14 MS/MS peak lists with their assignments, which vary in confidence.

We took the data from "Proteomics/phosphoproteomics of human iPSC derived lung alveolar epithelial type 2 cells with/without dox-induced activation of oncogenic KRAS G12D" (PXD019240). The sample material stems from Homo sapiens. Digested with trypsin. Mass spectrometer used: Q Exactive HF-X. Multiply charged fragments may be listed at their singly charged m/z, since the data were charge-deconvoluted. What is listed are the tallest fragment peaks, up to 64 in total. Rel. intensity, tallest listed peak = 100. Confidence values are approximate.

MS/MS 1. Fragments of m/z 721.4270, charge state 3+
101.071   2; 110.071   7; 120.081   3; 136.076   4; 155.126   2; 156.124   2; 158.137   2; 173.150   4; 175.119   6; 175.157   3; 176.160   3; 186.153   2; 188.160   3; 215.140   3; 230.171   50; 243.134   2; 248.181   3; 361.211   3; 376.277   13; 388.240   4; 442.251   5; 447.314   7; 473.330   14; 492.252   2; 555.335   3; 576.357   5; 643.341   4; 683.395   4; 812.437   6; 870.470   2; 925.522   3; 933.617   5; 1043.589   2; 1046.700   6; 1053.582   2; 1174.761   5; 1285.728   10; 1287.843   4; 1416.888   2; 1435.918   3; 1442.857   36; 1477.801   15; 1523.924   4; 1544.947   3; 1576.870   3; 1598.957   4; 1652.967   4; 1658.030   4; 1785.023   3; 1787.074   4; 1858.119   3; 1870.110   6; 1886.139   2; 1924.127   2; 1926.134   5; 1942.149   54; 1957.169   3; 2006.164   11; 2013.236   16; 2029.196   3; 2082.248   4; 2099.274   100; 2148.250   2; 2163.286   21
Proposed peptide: unidentified

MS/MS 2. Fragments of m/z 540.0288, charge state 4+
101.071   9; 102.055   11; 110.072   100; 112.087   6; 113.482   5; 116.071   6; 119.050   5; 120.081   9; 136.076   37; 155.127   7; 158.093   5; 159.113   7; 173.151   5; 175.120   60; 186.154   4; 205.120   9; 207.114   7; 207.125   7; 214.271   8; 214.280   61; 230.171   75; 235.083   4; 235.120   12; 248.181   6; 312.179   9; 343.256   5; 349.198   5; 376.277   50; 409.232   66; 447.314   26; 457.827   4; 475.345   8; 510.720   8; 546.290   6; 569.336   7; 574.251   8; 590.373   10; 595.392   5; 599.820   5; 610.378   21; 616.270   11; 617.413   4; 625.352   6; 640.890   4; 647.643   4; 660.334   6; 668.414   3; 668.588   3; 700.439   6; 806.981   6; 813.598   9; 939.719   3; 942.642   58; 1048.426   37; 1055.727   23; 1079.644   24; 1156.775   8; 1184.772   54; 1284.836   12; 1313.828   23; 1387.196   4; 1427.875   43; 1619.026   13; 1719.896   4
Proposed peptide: no confident match

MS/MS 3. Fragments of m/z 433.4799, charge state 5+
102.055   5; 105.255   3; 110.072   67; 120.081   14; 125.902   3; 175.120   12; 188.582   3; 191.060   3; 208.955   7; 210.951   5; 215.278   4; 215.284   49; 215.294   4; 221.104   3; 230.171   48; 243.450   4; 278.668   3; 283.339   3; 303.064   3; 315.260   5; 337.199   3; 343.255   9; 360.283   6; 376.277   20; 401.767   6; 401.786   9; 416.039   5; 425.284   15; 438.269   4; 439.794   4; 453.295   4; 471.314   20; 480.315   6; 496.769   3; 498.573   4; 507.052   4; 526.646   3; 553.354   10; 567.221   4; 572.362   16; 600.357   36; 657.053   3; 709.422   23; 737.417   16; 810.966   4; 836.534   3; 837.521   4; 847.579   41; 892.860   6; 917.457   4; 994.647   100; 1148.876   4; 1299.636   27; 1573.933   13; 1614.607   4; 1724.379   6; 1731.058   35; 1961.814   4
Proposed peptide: no peptide assigned

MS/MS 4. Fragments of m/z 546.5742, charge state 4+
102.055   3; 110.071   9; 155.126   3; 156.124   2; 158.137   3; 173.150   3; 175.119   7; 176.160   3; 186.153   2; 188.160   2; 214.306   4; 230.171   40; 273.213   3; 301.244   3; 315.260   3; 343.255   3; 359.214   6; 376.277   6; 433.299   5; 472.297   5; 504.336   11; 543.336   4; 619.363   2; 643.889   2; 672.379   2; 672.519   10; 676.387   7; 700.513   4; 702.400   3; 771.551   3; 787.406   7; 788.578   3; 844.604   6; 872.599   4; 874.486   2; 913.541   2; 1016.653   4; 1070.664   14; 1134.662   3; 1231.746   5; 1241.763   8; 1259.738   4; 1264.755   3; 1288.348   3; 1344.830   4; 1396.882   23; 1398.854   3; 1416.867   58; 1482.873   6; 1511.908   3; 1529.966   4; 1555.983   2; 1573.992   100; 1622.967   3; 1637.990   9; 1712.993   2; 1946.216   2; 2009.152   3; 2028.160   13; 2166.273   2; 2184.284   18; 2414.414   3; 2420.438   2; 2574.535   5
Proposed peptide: no peptide assigned

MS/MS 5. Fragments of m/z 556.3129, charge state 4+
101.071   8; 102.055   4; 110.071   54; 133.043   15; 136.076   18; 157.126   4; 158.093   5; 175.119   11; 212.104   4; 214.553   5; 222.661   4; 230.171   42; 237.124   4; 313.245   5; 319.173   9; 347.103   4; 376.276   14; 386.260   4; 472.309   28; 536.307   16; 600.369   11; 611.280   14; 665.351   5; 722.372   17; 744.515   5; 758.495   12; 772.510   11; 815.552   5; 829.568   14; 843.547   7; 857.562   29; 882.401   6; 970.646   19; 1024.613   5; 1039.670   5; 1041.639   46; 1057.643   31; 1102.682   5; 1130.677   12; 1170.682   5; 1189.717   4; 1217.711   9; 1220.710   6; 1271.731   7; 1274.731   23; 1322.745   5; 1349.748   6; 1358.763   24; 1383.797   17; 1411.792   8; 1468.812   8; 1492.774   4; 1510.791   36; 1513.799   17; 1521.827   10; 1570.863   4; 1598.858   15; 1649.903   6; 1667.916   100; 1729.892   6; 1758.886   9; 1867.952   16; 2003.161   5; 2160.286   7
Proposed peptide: no peptide assigned

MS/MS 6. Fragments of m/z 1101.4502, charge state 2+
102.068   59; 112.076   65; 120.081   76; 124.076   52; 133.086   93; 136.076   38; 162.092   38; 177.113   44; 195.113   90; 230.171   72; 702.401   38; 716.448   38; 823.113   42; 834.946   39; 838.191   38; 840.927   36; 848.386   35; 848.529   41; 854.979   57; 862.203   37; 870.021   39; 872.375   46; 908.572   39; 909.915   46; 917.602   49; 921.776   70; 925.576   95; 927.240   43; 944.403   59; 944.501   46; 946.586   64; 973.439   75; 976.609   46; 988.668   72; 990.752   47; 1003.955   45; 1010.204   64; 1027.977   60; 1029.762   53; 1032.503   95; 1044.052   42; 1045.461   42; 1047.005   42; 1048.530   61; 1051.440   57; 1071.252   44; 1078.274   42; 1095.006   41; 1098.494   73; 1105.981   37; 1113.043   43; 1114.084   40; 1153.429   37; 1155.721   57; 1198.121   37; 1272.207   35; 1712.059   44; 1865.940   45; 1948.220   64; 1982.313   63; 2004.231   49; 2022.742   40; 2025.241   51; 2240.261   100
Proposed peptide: none found

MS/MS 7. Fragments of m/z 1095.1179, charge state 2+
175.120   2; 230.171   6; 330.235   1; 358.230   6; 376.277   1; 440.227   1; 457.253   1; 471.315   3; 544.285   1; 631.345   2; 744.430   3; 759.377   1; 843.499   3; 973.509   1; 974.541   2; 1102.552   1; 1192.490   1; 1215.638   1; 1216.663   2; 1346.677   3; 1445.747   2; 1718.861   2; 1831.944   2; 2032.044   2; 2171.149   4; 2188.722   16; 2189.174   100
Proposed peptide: unassigned

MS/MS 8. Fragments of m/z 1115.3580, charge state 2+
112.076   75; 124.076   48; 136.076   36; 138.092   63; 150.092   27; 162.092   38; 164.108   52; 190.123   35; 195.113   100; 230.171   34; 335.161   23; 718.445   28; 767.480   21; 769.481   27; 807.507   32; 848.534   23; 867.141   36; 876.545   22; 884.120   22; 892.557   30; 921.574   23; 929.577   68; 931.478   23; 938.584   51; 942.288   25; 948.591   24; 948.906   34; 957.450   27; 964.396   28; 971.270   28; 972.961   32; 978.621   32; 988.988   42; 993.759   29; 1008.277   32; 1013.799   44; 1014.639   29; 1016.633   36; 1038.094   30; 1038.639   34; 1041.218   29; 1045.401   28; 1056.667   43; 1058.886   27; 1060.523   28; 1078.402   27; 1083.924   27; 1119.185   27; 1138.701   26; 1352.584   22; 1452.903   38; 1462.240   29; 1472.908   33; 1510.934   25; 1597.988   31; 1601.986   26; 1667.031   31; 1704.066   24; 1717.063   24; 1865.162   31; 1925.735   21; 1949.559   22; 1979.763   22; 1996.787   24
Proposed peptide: unidentified

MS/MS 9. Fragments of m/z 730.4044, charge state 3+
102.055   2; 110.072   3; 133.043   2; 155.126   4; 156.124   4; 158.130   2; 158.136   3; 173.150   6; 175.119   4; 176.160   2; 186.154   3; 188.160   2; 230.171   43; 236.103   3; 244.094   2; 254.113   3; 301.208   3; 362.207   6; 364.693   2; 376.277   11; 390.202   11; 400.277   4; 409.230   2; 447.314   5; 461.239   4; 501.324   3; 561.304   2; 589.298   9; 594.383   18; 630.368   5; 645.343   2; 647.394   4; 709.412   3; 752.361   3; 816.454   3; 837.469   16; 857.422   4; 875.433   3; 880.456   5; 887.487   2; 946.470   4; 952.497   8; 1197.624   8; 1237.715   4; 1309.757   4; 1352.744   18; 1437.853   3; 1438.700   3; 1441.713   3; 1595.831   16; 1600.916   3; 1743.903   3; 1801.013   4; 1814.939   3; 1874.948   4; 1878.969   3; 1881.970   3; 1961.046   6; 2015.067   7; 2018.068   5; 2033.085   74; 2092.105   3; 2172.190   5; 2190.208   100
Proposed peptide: unidentified

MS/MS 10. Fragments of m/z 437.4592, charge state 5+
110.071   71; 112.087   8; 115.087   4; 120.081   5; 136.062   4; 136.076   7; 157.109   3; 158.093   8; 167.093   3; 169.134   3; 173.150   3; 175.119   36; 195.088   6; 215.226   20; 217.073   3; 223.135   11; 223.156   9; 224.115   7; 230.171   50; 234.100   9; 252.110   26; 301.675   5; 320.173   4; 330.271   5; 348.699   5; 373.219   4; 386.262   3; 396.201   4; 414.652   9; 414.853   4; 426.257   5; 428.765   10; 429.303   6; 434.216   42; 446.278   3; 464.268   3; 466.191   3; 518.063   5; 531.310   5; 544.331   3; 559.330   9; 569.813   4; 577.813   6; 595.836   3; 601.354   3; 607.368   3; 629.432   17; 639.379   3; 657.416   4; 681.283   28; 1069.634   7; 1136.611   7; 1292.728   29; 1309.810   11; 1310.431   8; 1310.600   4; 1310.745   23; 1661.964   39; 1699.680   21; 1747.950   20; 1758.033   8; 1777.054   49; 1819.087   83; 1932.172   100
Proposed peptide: no peptide assigned

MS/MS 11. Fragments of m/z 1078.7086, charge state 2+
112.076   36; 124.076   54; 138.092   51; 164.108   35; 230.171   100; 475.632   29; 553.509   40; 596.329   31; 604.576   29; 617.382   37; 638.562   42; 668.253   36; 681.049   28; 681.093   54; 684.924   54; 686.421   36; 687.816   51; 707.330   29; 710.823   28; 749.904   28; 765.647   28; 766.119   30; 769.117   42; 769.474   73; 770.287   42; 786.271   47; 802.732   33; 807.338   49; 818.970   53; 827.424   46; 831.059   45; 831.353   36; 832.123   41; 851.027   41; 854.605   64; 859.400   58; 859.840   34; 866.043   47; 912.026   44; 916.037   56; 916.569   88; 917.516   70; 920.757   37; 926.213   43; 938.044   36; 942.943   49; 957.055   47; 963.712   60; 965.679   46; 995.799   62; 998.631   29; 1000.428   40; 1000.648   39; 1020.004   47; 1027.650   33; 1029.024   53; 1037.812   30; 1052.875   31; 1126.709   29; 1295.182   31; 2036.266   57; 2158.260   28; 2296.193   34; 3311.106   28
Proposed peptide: [TMT6plex]-K[TMT6plex]GVLITAVVEVGRK[TMT6plex]
Match confidence: possible
Marked peaks:
230.171 → cleaved tag
916.569 → y6
998.631 → y7-NH3

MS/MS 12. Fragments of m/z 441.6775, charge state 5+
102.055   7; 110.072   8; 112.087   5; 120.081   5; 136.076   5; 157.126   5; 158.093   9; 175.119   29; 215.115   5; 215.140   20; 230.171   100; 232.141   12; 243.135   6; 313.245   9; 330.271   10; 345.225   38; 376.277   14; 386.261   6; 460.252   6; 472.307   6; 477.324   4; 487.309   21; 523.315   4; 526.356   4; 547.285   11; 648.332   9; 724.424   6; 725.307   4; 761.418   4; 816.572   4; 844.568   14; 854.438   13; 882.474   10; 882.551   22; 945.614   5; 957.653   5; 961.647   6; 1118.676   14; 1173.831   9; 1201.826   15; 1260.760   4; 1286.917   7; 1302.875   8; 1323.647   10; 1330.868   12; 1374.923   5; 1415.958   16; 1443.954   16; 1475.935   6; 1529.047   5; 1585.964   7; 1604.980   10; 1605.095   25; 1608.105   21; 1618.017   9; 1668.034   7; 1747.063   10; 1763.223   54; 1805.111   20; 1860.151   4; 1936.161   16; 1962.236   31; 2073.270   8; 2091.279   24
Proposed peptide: unassigned

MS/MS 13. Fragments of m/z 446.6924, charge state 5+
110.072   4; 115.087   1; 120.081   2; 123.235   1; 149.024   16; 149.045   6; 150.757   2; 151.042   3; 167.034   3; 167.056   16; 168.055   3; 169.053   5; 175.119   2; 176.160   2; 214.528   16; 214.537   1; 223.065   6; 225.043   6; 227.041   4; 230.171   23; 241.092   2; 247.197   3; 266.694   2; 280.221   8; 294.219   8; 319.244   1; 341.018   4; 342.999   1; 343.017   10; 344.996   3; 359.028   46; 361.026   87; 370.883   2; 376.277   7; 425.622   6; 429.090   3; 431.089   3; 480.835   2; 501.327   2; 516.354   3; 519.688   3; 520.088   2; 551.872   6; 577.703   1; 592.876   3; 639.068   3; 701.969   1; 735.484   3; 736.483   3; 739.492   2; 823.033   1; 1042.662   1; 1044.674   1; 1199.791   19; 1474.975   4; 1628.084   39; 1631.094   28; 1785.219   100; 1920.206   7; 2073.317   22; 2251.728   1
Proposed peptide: no peptide assigned

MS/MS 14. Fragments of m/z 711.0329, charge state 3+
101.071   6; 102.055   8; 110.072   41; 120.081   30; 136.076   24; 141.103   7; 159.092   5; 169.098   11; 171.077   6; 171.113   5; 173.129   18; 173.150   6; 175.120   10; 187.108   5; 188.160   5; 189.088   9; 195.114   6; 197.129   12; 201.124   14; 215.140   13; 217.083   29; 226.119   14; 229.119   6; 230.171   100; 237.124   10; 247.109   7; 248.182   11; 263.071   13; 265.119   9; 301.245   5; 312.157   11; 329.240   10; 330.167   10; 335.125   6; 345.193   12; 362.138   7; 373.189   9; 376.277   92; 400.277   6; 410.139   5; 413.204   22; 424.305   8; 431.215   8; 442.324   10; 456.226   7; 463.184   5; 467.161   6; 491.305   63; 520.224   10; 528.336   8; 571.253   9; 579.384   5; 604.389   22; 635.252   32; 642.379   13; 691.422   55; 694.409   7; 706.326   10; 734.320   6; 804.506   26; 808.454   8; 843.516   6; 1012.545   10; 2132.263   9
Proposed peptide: none found